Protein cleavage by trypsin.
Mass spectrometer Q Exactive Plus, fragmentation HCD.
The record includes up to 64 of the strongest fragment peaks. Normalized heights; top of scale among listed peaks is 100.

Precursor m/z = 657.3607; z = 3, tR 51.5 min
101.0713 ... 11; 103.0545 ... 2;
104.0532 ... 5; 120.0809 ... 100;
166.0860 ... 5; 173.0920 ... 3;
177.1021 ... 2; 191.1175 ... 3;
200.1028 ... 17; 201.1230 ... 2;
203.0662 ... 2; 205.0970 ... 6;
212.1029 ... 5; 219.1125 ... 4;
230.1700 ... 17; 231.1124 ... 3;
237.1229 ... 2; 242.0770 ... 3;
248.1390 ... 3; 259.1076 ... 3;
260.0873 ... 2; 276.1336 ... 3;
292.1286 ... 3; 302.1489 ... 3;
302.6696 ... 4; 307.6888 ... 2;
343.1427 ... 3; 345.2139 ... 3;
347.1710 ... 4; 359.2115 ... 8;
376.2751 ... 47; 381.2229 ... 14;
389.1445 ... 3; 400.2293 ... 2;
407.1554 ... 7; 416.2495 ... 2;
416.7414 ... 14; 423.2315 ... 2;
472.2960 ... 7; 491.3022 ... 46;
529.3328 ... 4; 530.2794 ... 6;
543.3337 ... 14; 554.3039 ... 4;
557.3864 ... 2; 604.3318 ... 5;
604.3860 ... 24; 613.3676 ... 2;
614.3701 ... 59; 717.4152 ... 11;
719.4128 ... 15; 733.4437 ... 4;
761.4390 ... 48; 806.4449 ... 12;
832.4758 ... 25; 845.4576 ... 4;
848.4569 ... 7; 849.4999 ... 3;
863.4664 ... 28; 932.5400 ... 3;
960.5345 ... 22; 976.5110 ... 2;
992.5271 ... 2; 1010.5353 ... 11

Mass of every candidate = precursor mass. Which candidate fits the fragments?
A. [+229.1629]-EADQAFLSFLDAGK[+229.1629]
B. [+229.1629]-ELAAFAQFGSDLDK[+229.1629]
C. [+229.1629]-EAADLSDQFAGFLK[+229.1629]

Candidate B: [+229.1629]-ELAAFAQFGSDLDK[+229.1629].

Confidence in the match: 0.99
Peaks accounted for: {"immonium F": 120.0809, "b4": 614.3701, "b5": 761.4390, "y1": 376.2751, "y2": 491.3022, "y6": 863.4664, "b6": 832.4758, "y3": 604.3860, "b7": 960.5345, "intact tag": 230.1700, "internal AQ": 200.1028, "y4": 719.4128, "b3": 543.3337, "y5": 806.4449, "y7": 1010.5353, "immonium Q": 101.0713, "b1": 359.2115, "b2": 472.2960, "internal FGSD": 407.1554, "internal FG": 205.0970, "internal AF": 219.1125, "y6-H2O": 845.4576, "a5": 733.4437, "internal FAQ": 347.1710, "internal AF-CO": 191.1175, "a7": 932.5400, "internal QF": 276.1336, "internal GSD-H2O": 242.0770, "internal QF-CO": 248.1390, "internal FGS": 292.1286, "y7-H2O": 992.5271, "internal GSD": 260.0873, "y6-H2O++": 423.2315, "internal FG-CO": 177.1021, "internal SD": 203.0662}